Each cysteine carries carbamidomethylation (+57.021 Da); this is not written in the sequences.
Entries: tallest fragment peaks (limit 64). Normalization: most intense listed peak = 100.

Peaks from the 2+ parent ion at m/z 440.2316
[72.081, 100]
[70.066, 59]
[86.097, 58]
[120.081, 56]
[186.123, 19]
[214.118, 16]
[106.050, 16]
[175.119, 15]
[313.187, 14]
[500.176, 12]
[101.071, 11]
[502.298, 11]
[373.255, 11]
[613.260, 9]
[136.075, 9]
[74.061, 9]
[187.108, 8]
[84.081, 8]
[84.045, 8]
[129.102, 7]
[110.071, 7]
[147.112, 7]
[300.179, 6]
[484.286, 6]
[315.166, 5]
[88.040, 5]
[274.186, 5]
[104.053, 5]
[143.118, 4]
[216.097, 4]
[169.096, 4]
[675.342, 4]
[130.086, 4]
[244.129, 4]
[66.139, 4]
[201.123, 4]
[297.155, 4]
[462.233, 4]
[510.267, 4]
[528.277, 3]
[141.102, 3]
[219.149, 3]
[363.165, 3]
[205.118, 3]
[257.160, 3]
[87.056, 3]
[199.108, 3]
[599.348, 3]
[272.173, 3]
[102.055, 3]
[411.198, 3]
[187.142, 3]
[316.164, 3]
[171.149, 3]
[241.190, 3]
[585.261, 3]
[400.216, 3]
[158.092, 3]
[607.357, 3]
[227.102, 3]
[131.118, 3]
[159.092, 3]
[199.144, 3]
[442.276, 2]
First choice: NVVSQFVS (99%)
PTMs: none
Elemental formula: C39H62N10O13
Share of listed intensity explained: 48%
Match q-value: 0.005
Protein: Cytochrome b-c1 complex subunit Rieske, mitochondrial (Uqcrfs1, Q9CR68)
Residues: 131-138
Taxon: Mus musculus
Specificity: one end was not made by the enzyme
Order not shown by the fragments: N1-V2
Annotation:
[72.081, 100] (V immonium)
[70.066, 59] (unknown)
[86.097, 58] (unknown)
[120.081, 56] (F immonium)
[186.123, 19] (a2)
[214.118, 16] (b2)
[106.050, 16] (y1)
[175.119, 15] (unknown)
[313.187, 14] (b3)
[500.176, 12] (unknown)
[101.071, 11] (Q immonium)
[502.298, 11] (unknown)
[373.255, 11] (unknown)
[613.260, 9] (unknown)
[136.075, 9] (unknown)
[74.061, 9] (unknown)
[187.108, 8] (y2-H2O)
[84.081, 8] (unknown)
[84.045, 8] (Q-NH3 immonium)
[129.102, 7] (unknown)
[110.071, 7] (unknown)
[147.112, 7] (unknown)
[300.179, 6] (unknown)
[484.286, 6] (unknown)
[315.166, 5] (int VSQ)
[88.040, 5] (y1-H2O)
[274.186, 5] (unknown)
[104.053, 5] (unknown)
[143.118, 4] (unknown)
[216.097, 4] (int SQ)
[169.096, 4] (unknown)
[675.342, 4] (b6)
[130.086, 4] (unknown)
[244.129, 4] (unknown)
[66.139, 4] (unknown)
[201.123, 4] (unknown)
[297.155, 4] (int VSQ-H2O)
[462.233, 4] (y4-H2O)
[510.267, 4] (b5-H2O)
[528.277, 3] (b5)
[141.102, 3] (unknown)
[219.149, 3] (unknown)
[363.165, 3] (int SQF)
[205.118, 3] (y2)
[257.160, 3] (unknown)
[87.056, 3] (a1)
[199.108, 3] (unknown)
[599.348, 3] (unknown)
[272.173, 3] (unknown)
[102.055, 3] (unknown)
[411.198, 3] (unknown)
[187.142, 3] (unknown)
[316.164, 3] (unknown)
[171.149, 3] (int VV-CO)
[241.190, 3] (unknown)
[585.261, 3] (unknown)
[400.216, 3] (b4)
[158.092, 3] (unknown)
[607.357, 3] (unknown)
[227.102, 3] (unknown)
[131.118, 3] (unknown)
[159.092, 3] (unknown)
[199.144, 3] (int VV)
[442.276, 2] (unknown)

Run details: Taxonomy: Mus musculus. Conditions of this sample: genotype: wild type. The proteins had been digested by trypsin. Instrument and fragmentation method: Q Exactive Plus, HCD.